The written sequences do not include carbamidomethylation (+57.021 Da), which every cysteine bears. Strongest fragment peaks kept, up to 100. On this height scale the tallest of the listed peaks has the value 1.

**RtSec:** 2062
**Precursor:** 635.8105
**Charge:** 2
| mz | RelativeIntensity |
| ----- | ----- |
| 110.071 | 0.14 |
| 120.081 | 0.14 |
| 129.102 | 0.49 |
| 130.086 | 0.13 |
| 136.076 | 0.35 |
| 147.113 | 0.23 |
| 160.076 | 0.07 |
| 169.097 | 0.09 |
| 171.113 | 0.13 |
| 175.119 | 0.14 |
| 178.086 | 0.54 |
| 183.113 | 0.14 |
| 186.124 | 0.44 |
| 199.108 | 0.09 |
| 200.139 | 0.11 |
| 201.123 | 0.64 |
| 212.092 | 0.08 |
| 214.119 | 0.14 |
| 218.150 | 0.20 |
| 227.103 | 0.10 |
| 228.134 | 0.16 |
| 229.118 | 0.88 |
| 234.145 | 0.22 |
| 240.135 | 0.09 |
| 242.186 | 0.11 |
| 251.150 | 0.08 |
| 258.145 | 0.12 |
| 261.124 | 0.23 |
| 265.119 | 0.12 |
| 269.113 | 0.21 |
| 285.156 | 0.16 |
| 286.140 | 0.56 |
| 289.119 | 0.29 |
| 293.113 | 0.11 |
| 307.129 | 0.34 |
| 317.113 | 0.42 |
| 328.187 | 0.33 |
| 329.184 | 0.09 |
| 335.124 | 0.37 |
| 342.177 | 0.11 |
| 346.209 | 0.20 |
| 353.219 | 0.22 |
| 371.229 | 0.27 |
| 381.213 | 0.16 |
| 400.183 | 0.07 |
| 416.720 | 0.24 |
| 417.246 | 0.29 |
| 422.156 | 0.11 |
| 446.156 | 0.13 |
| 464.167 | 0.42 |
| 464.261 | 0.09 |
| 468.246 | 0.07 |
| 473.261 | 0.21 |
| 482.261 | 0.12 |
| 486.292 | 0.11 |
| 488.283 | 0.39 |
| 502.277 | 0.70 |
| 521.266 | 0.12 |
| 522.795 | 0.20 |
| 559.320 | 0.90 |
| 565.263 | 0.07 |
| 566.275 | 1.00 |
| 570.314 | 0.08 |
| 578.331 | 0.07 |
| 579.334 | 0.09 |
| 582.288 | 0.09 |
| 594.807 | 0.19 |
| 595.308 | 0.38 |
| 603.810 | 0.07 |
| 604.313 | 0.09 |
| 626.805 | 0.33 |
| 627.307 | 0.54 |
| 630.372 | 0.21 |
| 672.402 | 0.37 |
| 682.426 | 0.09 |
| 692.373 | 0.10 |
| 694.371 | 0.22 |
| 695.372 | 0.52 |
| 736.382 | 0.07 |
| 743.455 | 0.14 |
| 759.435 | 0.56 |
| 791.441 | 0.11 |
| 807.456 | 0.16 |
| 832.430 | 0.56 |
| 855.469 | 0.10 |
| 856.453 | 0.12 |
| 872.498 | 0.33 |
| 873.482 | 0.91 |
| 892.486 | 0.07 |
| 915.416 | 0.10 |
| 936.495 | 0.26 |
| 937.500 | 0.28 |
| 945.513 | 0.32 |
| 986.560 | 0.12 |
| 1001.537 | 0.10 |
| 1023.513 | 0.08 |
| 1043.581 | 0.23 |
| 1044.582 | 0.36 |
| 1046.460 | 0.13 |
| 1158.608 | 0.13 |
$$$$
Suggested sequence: [Acetyl]-YEELKPM[Oxidation]FR, probability 85% / none of these, probability 15%
Mods: acetylation on the N-terminus and oxidation on M7
Explained intensity: 30%
Bonds covered: 5 of 8
Fragment matches: y1+ +R at 175.12, y4+ +PM[Oxidation]F at 566.28, y5+ +K at 694.37, y6+ +L at 807.46, y7+ +E at 936.50, b2+ +[Acetyl]-YE at 335.12, b3+ +E at 464.17, y4-CH4SO+ at 502.28, y5-CH4SO+ at 630.37, y6-CH4SO+ at 743.46, y7-CH4SO+ at 872.50, y8-CH4SO+ at 1001.54, b2-H2O+ at 317.11, b3-H2O+ at 446.16, a1+ at 178.09, a2+ at 307.13, precursor-CH4SO++ at 603.81, precursor-H2O++ at 626.81, internal-ELK-H2O at 353.22, internal-ELK at 371.23, imm. F at 120.08, imm. Y at 136.08, precursor-CH4SO++ 13C at 604.31, y7+ 13C at 937.50

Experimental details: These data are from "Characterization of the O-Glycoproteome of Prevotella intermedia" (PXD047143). The biological source of the sample is Prevotella intermedia ATCC 25611 = DSM 20706. Sample details: strain: ATCC 25611. Digestion protease: trypsin. Mass spectrometer: Orbitrap Fusion Lumos.